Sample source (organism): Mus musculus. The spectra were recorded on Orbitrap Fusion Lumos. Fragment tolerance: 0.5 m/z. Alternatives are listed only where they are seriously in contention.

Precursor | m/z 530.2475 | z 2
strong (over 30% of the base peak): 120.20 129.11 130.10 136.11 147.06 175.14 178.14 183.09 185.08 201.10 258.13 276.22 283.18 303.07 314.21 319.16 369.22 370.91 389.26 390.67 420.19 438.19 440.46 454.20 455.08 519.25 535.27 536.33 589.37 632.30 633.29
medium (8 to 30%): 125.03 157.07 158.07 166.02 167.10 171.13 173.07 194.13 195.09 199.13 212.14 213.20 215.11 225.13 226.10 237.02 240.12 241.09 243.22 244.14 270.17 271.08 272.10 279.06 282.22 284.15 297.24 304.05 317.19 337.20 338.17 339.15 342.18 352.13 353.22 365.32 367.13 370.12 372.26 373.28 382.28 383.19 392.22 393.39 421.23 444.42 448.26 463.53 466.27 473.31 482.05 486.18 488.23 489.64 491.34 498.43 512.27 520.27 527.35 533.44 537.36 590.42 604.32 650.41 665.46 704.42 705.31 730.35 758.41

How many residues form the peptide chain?
A total of 8 residues.

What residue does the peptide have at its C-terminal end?
Lysine [K].

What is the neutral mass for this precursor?
First m/z − 1.00728, then × 2: 1058.480 Da.

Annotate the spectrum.
147.06 -> y1 | 129.11 -> y1-H2O | 536.33 -> y4 | 389.26 -> y3 | 276.22 -> y2 | 120.20 -> immonium F | 537.36 -> y4 isotope

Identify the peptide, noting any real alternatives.
- ARES(+79.97)FLEK (prob. 0.98)

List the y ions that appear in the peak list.
y1, y2, y3 and y4.